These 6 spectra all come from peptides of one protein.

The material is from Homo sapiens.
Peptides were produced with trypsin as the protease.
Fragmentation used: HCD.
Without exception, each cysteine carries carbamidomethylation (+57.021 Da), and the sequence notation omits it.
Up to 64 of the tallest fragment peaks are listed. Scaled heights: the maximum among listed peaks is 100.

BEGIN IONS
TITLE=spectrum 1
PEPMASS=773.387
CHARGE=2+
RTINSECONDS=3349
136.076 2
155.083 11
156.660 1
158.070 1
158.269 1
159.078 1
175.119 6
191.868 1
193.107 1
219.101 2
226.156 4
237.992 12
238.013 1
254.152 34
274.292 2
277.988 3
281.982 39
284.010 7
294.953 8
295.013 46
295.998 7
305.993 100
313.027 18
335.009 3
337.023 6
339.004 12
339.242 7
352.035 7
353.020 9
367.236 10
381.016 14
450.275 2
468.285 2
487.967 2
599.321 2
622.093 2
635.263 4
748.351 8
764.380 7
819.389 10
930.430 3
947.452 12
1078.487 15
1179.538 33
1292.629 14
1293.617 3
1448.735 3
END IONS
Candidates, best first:
1. PGVITMQALSEEDR [99%]
Interpreted peaks:
155.083: b2
175.119: y1
226.156: a3
254.152: b3
339.242: a4
367.236: b4
450.275: b5-H2O
468.285: b5
599.321: b6
635.263: y5
748.351: y6
764.380: parent-H2O(2+)
819.389: y7
930.430: y8-NH3
947.452: y8
1078.487: y9
1179.538: y10
1292.629: y11

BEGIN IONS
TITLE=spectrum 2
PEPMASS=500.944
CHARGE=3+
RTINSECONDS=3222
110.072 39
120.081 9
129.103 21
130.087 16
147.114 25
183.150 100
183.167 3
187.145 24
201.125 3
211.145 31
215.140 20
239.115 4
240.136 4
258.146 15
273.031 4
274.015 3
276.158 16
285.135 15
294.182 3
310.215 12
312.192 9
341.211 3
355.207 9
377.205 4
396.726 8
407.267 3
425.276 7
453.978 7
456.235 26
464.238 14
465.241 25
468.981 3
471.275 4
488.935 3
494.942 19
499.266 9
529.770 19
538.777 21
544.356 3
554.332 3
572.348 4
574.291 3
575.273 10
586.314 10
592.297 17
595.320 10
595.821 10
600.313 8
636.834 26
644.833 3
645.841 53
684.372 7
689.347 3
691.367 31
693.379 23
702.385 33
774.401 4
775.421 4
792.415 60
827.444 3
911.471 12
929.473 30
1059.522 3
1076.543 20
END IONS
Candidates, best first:
1. PLTLFHTVQSTEK [99%]
Interpreted peaks:
110.072: immonium H
120.081: immonium F
129.103: y1-H2O
130.087: y1-NH3
147.114: y1
183.150: a2
187.145: internal-LT-CO
201.125: internal-TV
211.145: b2
215.140: internal-LT
239.115: internal-HT
258.146: y2-H2O
276.158: y2
285.135: internal-FH
294.182: b3-H2O
312.192: b3
355.207: b6(2+)
377.205: y3
396.726: b7-H2O(2+)
407.267: b4-H2O
425.276: b4
456.235: y8-H2O(2+)
464.238: y4
465.241: y8(2+)
494.942: parent-H2O(3+)
499.266: internal-TLFH
529.770: y9-H2O(2+)
538.777: y9(2+)
544.356: a5
554.332: b5-H2O
572.348: b5
574.291: y5-H2O
575.273: y5-NH3
586.314: y10-H2O(2+)
592.297: y5
595.320: y10(2+)
595.821: y10(2+)+i
636.834: y11-H2O(2+)
645.841: y11(2+)
691.367: y6
693.379: y12-H2O(2+)
702.385: y12(2+)
774.401: y7-H2O
792.415: y7
911.471: y8-H2O
929.473: y8
1059.522: y9-NH3
1076.543: y9

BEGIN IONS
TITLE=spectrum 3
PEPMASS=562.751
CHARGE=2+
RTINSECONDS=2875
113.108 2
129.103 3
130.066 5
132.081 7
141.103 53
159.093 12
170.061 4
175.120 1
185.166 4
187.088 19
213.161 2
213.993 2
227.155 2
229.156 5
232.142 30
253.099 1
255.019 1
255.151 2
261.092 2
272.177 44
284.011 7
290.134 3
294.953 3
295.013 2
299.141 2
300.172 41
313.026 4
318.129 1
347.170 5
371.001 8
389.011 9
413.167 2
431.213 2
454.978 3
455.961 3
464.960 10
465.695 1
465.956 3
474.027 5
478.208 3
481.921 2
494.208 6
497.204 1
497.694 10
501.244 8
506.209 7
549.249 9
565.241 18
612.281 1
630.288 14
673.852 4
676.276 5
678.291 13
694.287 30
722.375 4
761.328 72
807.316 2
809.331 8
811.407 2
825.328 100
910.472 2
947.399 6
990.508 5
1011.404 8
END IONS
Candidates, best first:
1. LWMEAM(ox)DGR [99%]
Interpreted peaks:
159.093: immonium W
175.120: y1
232.142: y2
261.092: internal-ME
272.177: a2
290.134: internal-WM-CO
300.172: b2
318.129: internal-WM
347.170: y3
413.167: y7(2+)
431.213: b3
494.208: y4
497.204: y8-H2O(2+)
497.694: y8-NH3(2+)
501.244: y5-CH4SO
506.209: y8(2+)
565.241: y5
630.288: y6-CH4SO
676.276: y6-H2O
694.287: y6
761.328: y7-CH4SO
807.316: y7-H2O
825.328: y7
1011.404: y8

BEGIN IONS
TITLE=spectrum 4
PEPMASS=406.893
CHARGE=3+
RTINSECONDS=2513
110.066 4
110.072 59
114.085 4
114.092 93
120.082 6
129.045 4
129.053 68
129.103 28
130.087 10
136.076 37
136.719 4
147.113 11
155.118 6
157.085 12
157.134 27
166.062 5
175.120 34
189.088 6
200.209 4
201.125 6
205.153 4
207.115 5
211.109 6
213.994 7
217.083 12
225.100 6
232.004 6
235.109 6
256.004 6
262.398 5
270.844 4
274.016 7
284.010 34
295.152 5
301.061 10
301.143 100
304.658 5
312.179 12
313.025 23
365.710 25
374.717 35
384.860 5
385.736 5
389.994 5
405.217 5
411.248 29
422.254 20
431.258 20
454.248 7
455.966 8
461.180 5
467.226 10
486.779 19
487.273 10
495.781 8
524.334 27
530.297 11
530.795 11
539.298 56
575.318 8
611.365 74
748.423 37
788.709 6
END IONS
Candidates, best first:
1. (ac)-VSEIHSLVHR [99%]
Interpreted peaks:
110.072: immonium H
114.092: a1
175.120: y1
189.088: internal-SE-CO
201.125: a2
211.109: b2-H2O
217.083: internal-SE
225.100: internal-HS
295.152: y2-NH3
304.658: b5(2+)
312.179: y2
365.710: y6-H2O(2+)
374.717: y6(2+)
411.248: y3
422.254: y7-H2O(2+)
431.258: y7(2+)
454.248: b8(2+)
467.226: internal-SEIH
486.779: y8-H2O(2+)
487.273: y8-NH3(2+)
495.781: y8(2+)
524.334: y4
530.297: y9-H2O(2+)
530.795: y9-H2O(2+)+i
539.298: y9(2+)
611.365: y5
748.423: y6

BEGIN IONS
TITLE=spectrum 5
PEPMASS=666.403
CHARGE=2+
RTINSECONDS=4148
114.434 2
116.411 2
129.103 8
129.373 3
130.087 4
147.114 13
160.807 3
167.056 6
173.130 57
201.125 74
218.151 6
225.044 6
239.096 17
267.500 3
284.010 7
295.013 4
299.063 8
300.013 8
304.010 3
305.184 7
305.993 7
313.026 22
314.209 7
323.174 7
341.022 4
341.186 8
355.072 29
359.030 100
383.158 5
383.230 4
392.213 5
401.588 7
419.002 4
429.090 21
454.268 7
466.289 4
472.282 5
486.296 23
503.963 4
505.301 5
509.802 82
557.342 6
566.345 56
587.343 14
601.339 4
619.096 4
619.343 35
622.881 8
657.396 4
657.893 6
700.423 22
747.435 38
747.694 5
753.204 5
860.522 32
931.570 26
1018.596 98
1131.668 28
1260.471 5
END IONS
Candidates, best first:
1. SLISALKNLSSAK [99%]
Interpreted peaks:
129.103: y1-H2O
130.087: y1-NH3
147.114: y1
173.130: a2
201.125: b2
218.151: y2
305.184: y3
314.209: b3
383.230: b4-H2O
392.213: y4
454.268: b5-H2O
466.289: y9(2+)
472.282: b5
505.301: y5
509.802: y10(2+)
557.342: y11-H2O(2+)
566.345: y11(2+)
601.339: y6-H2O
619.343: y6
622.881: y12(2+)
657.396: parent-H2O(2+)
657.893: parent-NH3(2+)
747.435: y7
860.522: y8
931.570: y9
1018.596: y10
1131.668: y11

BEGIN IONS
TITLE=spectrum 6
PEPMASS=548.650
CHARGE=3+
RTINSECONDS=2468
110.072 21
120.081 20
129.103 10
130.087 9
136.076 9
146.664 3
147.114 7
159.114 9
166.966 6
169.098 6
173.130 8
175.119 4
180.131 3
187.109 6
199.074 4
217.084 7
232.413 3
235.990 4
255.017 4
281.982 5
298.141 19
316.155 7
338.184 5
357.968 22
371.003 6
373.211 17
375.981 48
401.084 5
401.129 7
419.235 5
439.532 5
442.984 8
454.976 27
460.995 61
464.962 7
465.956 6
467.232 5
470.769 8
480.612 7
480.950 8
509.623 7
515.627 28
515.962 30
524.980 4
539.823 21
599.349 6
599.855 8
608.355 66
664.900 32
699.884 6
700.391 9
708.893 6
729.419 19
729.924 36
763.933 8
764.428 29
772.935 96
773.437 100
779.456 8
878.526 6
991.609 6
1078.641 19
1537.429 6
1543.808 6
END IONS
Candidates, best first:
1. VSEIHSLVHRLPEK [99%]
Interpreted peaks:
110.072: immonium H
129.103: y1-H2O
130.087: y1-NH3
147.114: y1
159.114: a2
169.098: b2-H2O
187.109: b2
199.074: internal-SE-H2O
217.084: internal-SE
298.141: b3-H2O
316.155: b3
338.184: internal-IHS
373.211: y3
515.627: y13(3+)
515.962: y13(3+)+i
539.823: y9(2+)
599.349: y10-H2O(2+)
599.855: y10-H2O(2+)+i
608.355: y10(2+)
664.900: y11(2+)
729.419: y12(2+)
763.933: y13-H2O(2+)
764.428: y13-NH3(2+)
772.935: y13(2+)
773.437: y13(2+)+i
779.456: y6
878.526: y7
991.609: y8
1078.641: y9

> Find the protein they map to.
Rho GTPase-activating protein 26 (ARHGAP26, Q9UNA1).

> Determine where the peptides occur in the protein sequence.
SLISALKNLSSAK (45-57), PGVITMQALSEEDR (344-357), LWMEAMDGR (359-367), VSEIHSLVHR (486-495), VSEIHSLVHRLPEK (486-499), PLTLFHTVQSTEK (600-612).

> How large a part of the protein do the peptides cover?
That is 63 of 814 residues, so 8%.